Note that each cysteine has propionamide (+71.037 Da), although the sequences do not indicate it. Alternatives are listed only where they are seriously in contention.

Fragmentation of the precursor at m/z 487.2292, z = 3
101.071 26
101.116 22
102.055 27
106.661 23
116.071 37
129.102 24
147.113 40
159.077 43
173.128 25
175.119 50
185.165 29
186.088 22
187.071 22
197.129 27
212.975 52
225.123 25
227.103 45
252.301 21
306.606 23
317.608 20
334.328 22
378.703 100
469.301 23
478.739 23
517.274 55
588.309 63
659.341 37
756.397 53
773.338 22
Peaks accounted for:
mz,ion
175.119,y1 +R
517.274,y4 +DNL
588.309,y5 +A
659.341,y6 +A
756.397,y7 +P
378.703,y7 2+
187.071,b2 +DA
159.077,a2
101.071,imm Q
Peptide: DAQQSSSPAADNLR
Chance of being right: 90%
Modifications: none | Molecular formula: C57H94N20O25 | Calculated mass: 1458.6699 Da | Precursor error: -2.8 ppm | Bond coverage: 6 of 13 | From protein: Ubiquitin conjugation factor E4 A (UBE4A, A5PKG6) | Measured neutral mass: 1458.666 Da

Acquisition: The sample is from Bos taurus. Conditions of this sample: strain: German Holstein; material: kidney cortex and medulla; medium: total mixed ration, 15% crude protein. Peptides were produced with trypsin as the protease. Source instrument: Q Exactive HF.